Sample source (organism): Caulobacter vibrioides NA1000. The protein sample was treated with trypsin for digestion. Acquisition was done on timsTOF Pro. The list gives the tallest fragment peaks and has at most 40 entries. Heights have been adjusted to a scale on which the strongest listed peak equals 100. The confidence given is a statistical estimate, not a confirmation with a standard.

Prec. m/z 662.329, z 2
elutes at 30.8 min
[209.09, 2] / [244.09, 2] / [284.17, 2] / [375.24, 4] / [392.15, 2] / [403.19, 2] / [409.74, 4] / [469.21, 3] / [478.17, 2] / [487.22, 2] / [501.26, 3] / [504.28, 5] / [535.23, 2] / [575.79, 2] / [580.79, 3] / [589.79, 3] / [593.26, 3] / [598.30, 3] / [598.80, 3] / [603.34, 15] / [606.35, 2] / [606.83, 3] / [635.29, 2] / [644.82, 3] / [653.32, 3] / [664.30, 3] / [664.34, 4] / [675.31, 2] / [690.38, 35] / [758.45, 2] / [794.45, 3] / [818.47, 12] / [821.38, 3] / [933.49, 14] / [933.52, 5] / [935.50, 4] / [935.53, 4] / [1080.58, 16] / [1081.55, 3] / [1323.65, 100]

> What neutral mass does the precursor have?
With 1.00728 as the proton mass, (m/z − 1.00728) × 2 = 1322.643 Da.

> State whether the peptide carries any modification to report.
None to report.

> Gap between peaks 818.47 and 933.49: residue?
The two peaks differ by 115.02; this matches aspartate (D), residue mass 115.03.

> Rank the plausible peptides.
* GADFDKSVESIR | near certain

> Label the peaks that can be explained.
1323.65,precursor
690.38,y6
1080.58,y9
603.34,y5
933.49,y8
818.47,y7
504.28,y4
375.24,y3
409.74,y7 2+
598.80,y10 2+ M+1
589.79,y10-NH3 2+
653.32,precursor-H2O 2+
598.30,y10 2+

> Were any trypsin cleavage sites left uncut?
1: after K6.